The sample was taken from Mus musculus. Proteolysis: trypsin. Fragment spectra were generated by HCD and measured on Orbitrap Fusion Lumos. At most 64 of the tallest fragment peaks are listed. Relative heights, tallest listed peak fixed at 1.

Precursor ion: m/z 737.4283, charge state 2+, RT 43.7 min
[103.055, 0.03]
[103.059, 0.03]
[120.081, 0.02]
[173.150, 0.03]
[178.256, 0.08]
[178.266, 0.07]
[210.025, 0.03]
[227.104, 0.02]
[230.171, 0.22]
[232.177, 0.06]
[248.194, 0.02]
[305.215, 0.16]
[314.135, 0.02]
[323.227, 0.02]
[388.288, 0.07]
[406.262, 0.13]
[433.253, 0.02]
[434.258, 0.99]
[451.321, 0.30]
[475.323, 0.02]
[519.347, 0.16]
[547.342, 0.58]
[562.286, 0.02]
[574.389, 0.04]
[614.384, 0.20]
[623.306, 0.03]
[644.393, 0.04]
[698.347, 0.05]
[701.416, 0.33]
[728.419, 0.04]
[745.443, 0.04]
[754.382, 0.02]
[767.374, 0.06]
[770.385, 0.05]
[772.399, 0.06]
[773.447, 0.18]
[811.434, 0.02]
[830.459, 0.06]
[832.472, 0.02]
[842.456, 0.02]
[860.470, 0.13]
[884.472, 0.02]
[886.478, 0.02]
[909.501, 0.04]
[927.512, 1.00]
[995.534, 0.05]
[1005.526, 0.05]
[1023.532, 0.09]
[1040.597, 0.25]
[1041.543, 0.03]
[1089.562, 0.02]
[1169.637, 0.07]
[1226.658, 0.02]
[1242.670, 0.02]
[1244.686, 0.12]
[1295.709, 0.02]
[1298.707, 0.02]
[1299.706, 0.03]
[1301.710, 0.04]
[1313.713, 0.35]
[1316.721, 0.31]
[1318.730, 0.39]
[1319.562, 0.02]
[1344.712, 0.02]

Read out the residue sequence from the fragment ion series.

Given a precursor m/z of 737.4283 and a charge of 2+, the neutral mass equals 1472.842 Da.

The y ions, taken from the C-terminus, build up from water plus a proton (19.018):
y1 451.321: +432.303 = K(+304.21)
y2 614.384: +163.063 = Y
y3 701.416: +87.032 = S
y4 830.459: +129.043 = E
y5 927.512: +97.053 = P
y6 1040.597: +113.085 = L/I
Difference between MH+ and the last y ion: 433.25 = E with the terminal +304.21

Starting from a proton (1.007), the b series reads from the N-terminus:
b1 434.258: +433.251 = E with the terminal +304.21
b2 547.342: +113.084 = L/I
b3 644.393: +97.051 = P
b5 860.470: +216.077 = a gap that may be D + T, or E + S (this step gives no order)
b6 1023.532: +163.062 = Y
The gap from the last b ion to the whole peptide (MH+, less water) is 432.31, which corresponds to K(+304.21)

Answer: the peptide is [TMTpro]-ELPESYK[TMTpro], with calculated mass 1472.837 Da. Caveat: nothing in these steps tells L from I.

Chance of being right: 99%
Marked peaks: {"927.51": "y5+", "434.26": "b1+", "547.34": "b2+", "701.42": "y3+", "451.32": "y1+", "1040.60": "y6+", "614.38": "y2+", "305.22": "intact tag", "519.35": "a2+", "860.47": "b5+", "406.26": "a1+", "1023.53": "b6+", "830.46": "y4+", "1005.53": "b6-H2O+", "995.53": "a6+", "728.42": "parent-H2O++", "909.50": "y5-H2O+", "644.39": "b3+", "227.10": "internal PE", "832.47": "a5+", "314.14": "internal PES", "842.46": "b5-H2O+"}